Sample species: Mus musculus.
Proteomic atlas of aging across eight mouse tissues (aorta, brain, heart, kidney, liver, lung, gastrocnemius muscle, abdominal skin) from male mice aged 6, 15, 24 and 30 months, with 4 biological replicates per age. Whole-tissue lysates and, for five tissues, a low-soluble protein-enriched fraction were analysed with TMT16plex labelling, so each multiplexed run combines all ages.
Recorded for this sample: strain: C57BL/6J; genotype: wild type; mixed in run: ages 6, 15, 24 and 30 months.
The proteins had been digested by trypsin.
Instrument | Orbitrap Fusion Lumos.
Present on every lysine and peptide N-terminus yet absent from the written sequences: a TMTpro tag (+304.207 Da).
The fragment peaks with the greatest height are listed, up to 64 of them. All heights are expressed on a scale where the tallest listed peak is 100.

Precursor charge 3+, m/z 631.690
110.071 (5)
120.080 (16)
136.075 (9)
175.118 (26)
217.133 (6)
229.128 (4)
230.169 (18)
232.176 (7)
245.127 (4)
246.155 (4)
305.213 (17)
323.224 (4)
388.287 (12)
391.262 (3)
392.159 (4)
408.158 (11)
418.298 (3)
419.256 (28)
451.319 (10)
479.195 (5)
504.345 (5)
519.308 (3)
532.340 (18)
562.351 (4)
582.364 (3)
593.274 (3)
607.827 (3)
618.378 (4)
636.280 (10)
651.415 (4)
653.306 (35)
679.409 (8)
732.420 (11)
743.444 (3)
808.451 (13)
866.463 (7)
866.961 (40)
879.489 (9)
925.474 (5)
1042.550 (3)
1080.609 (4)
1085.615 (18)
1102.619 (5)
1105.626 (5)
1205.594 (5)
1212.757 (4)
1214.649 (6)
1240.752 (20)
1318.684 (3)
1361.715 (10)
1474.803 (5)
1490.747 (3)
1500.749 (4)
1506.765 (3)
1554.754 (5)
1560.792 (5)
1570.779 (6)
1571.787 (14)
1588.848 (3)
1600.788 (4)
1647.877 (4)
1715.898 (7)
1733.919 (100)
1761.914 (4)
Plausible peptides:
1) NIFEKPFM(+31.99)AR | 90%
Monoisotopic mass: 1892.0475 Da
Bond coverage: 7 of 9
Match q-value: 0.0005
From protein: Lactadherin (Mfge8, P21956)
Protein positions: 432-441
Precursor neutral mass: 1892.048 Da
Order taken from the database: P6-M8
Ion assignments: y1 (175.118), y2 (246.155), y5 (653.306), y6 (1085.615), y7 (1214.649), y7++ (607.827), y8 (1361.715), y9 (1474.803), b1 (419.256), b2 (532.340), b3 (679.409), b4 (808.451), b5 (1240.752), y2-NH3 (229.128), y3-NH3 (392.159), y5-NH3 (636.280), a1 (391.262), a2 (504.345), a3 (651.415), a5 (1212.757), int PFM(+31.99) (408.158), int PFM(+31.99)A (479.195), Imm-F (120.080), whole tag (305.213)